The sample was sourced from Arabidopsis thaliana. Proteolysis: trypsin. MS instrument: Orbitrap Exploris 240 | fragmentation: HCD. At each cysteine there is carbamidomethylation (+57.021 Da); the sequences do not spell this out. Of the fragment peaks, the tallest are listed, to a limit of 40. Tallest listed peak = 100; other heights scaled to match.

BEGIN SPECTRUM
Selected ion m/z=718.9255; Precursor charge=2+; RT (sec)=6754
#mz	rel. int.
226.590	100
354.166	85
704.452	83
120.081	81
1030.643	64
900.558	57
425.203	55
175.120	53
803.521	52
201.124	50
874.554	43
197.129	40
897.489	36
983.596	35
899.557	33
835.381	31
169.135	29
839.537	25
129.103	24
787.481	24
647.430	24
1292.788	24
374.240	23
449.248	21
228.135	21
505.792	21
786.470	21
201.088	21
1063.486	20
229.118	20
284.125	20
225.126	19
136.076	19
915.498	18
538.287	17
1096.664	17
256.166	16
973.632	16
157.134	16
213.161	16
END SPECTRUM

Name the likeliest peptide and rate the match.
(-17.03)-QIEAILDLALNLK (99%)

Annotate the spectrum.
374.240 (y3), 786.470 (y7), 899.557 (y8), 225.126 (b2), 354.166 (b3), 425.203 (b4), 538.287 (b5), 129.103 (y1-H2O), 197.129 (a2)
Likely also present: IAAIM(+15.99)NALTLVGVAVGFVLLR (3+), giving 175.120 (y1), 256.166 (b3), 874.554 (y8), 915.498 (b9), 1030.643 (y10)